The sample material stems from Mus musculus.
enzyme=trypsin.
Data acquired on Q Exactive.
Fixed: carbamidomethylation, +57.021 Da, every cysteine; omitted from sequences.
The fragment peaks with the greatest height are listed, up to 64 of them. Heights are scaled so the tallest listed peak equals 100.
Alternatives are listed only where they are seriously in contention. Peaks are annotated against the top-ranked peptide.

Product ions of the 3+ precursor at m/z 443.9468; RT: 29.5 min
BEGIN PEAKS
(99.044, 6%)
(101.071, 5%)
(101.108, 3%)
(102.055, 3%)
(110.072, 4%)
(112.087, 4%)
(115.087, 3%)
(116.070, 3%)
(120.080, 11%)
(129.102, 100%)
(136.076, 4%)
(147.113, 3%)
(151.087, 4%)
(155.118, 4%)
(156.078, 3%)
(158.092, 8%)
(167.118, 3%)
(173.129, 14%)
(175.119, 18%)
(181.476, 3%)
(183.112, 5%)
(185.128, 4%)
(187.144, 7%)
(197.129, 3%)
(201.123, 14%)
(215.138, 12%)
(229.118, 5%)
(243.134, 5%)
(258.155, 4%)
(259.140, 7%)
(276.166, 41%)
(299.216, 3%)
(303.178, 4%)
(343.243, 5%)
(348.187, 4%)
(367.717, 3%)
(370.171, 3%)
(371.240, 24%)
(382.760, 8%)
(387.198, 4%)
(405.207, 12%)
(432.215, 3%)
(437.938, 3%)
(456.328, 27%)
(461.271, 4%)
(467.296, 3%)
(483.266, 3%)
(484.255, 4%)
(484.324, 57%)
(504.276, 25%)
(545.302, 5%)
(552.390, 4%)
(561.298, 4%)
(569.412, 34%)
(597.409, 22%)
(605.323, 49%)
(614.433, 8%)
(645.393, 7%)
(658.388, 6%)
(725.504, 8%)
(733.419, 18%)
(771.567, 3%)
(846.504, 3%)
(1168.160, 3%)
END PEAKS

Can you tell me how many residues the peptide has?
It has 11 residues.

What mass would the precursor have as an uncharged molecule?
Neutral mass: 1328.819 Da; formula: (m/z − 1.00728) × 3.

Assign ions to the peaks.
101.11,K immonium
102.06,E immonium
112.09,R-17 immonium
158.09,y1-17
173.13,internal TV-28
175.12,y1
183.11,internal TV-18
187.14,internal TL-28
197.13,internal TL-18
201.12,internal TV
215.14,internal TL
229.12,internal VE
258.16,b2
259.14,y2-17
276.17,y2
343.24,a3
371.24,b3
387.20,y3-18
405.21,y3
437.94,parent-18^3
456.33,a4
467.30,b4-17
484.32,b4
504.28,y4
569.41,a5
597.41,b5
605.32,y5
725.50,b6
733.42,y6
846.50,y7

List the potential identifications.
RTLLIKTVETR (99%)

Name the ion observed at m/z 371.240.
Peak at m/z 371.240, assigned b3: the first 3 residues (RTL), charge 1+.

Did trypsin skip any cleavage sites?
2, C-terminal to R1 and K6.

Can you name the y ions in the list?
y1, y2, y3, y4, y5, y6 and y7.

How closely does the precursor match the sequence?
+3.4 ppm, based on a calculated m/z of 443.9453.